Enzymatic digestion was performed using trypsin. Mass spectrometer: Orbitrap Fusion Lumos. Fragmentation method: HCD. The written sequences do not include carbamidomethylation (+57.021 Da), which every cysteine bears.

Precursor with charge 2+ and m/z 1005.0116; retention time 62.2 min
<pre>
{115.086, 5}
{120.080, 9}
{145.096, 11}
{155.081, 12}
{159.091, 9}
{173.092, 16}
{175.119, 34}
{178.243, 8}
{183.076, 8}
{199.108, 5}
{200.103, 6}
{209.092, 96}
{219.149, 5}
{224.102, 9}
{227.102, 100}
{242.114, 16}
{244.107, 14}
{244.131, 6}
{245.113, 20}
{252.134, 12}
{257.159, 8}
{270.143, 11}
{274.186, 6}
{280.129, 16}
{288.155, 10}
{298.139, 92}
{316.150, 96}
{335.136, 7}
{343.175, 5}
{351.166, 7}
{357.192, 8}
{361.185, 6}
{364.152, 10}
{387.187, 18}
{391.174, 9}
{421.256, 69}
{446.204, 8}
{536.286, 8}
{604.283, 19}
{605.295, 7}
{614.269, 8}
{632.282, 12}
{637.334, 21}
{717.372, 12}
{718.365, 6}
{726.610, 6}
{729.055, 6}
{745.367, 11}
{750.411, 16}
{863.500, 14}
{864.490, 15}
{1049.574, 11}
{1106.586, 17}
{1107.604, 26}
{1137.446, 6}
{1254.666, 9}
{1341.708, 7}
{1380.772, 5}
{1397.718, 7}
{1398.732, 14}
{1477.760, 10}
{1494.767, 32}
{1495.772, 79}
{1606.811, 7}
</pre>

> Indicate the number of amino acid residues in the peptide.
Its length is 18 residues.

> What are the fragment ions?
175.119 (y1 +R) | 274.186 (y2 +V) | 421.256 (y3 +F) | 536.286 (y4 +D) | 637.334 (y5 +T) | 750.411 (y6 +I) | 863.500 (y7 +L) | 1049.574 (y8 +W) | 1106.586 (y9 +G) | 1397.718 (y12 +GSF) | 1494.767 (y13 +P) | 245.113 (b2 +[Acetyl]-TT) | 316.150 (b3 +A) | 387.187 (b4 +A) | 257.159 (y2-NH3) | 1477.760 (y13-NH3) | 227.102 (b2-H2O) | 298.139 (b3-H2O) | 288.155 (a3) | 145.096 (TA-CO internal) | 155.081 (PG internal) | 173.092 (TA internal) | 200.103 (AQ internal) | 224.102 (PGS-H2O internal) | 242.114 (PGS internal) | 244.107 (GW internal) | 244.131 (TAA internal) | 357.192 (GWL internal) | 364.152 (TDF internal) | 391.174 (FGW internal) | 446.204 (PGSFG internal) | 632.282 (PGSFGW internal) | 120.080 (F immonium) | 159.091 (W immonium)

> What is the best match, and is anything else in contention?
[Acetyl]-TTAAQPGSFGWLITDFVR - very strong